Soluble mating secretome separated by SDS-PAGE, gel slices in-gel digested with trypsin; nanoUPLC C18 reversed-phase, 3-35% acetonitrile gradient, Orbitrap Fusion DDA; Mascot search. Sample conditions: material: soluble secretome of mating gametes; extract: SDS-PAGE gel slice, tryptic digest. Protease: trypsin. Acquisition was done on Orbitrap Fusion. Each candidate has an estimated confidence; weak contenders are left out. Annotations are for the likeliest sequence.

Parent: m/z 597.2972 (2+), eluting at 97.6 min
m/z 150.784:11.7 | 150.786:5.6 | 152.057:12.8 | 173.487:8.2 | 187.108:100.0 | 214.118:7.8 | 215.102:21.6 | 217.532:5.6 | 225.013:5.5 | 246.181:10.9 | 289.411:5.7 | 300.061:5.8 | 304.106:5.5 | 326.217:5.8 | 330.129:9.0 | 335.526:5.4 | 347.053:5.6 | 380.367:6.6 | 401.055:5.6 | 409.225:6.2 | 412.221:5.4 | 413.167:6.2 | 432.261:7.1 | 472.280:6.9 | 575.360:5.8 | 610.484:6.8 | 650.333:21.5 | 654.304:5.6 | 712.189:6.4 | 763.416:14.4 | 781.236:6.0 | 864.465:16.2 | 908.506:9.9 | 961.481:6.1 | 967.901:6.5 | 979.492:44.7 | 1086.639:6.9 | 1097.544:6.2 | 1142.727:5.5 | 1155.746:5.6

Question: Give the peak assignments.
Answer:
187.108 → a2+
215.102 → b2+
246.181 → y2+
330.129 → b3+
413.167 → b4-H2O+
432.261 → y3+
650.333 → y5+
763.416 → y6+
864.465 → y7+
961.481 → y8-H2O+
979.492 → y8+

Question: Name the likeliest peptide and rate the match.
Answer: DVDTLSMWVK [firm]

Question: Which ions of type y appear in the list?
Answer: y2, y3, y5, y6, y7 and y8.